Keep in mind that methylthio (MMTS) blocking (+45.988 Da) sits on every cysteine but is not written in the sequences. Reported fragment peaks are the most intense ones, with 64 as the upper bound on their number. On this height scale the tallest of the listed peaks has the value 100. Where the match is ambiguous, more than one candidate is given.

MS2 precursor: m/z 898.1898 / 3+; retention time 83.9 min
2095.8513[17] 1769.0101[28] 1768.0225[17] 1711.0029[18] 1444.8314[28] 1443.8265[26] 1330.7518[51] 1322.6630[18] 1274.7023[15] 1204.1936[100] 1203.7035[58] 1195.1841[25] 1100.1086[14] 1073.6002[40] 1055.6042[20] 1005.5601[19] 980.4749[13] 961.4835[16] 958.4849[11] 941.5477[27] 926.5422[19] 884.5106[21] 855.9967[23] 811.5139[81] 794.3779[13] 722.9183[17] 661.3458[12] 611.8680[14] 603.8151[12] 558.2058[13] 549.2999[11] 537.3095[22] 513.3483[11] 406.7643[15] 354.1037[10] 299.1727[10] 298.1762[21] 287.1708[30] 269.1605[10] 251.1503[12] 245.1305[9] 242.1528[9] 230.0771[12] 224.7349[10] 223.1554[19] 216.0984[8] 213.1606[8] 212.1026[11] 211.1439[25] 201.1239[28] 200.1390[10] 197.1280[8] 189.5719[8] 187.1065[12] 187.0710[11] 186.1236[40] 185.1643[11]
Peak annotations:
513.3483	y4
811.5139	y7 +GIQ
926.5422	y8 +D
1073.6002	y9 +F
537.3095	y9²⁺
1330.7518	y12 +GSI
1443.8265	y13 +L
1711.0029	y16 +PGI
855.9967	y16²⁺
1768.0225	y17 +G
884.5106	y17²⁺
1005.5601	y19²⁺ +EL
1203.7035	y23²⁺
287.1708	b3 +TGK
1055.6042	y9-H2O
1195.1841	y23-NH3²⁺
269.1605	b3-H2O
186.1236	int. GK
187.1065	int. SV
201.1239	int. LS
211.1439	int. PL
212.1026	int. GPG
298.1762	int. PLS
299.1727	int. GIQ
1444.8314	y13 M+1
Proposed peptides:
#1 TGKPLSVELGPGILGSIFDGIQRPLK | very likely, 90%
Mods: none | Chemical formula: C123H206N32O35 | Calculated mass: 2691.5323 Da | Precursor mass error: +5.7 ppm | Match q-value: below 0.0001 | Taxon: Diaphorina citri | Measured neutral mass: 2691.548 Da | Order not shown by the fragments: T1-K3, P4-V7, E8-L9, P11-I13, G15-I17, G20-Q22, R23-K26

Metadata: Origin (species): Diaphorina citri. Proteins were proteolysed with trypsin. The mass spectrometer was Q Exactive.